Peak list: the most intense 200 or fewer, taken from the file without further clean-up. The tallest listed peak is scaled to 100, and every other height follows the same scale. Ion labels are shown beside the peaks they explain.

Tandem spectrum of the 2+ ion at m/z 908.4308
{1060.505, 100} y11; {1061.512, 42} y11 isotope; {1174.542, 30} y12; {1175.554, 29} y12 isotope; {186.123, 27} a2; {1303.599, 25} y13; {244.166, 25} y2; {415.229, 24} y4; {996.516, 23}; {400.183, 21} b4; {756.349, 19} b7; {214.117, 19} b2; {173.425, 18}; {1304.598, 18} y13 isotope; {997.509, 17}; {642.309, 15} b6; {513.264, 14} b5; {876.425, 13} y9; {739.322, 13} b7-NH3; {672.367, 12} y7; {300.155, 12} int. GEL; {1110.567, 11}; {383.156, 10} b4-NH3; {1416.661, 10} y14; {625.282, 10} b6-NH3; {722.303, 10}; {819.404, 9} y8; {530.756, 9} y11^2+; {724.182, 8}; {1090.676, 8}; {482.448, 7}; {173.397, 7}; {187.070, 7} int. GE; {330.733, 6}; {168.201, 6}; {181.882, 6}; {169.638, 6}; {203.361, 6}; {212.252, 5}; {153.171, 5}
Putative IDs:
- NVGELENPSGM[Oxidation]GTVGNPK 0.99
Modified residues: oxidation on M11; Calculated mass: 1814.8469 Da; Precursor error: +0.1 ppm; Protein: Fe-S cluster assembly scaffold protein NifU (nifU, A0ABV1D9V6); Position in protein: 15-32; Species: Enterocloster hominis; Order not shown by the fragments: N1-V2, G3-E4, P8-S9, G12-V14, G15-N16, P17-K18

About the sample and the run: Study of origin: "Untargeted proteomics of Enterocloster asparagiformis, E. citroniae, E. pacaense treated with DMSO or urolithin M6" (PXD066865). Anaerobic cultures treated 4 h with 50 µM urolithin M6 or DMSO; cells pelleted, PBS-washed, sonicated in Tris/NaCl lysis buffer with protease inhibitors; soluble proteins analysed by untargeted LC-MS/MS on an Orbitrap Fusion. Sample conditions: material: cell lysate; treatment: vehicle (DMSO); time: 4 h. The protease used was trypsin. Source instrument: Orbitrap Fusion.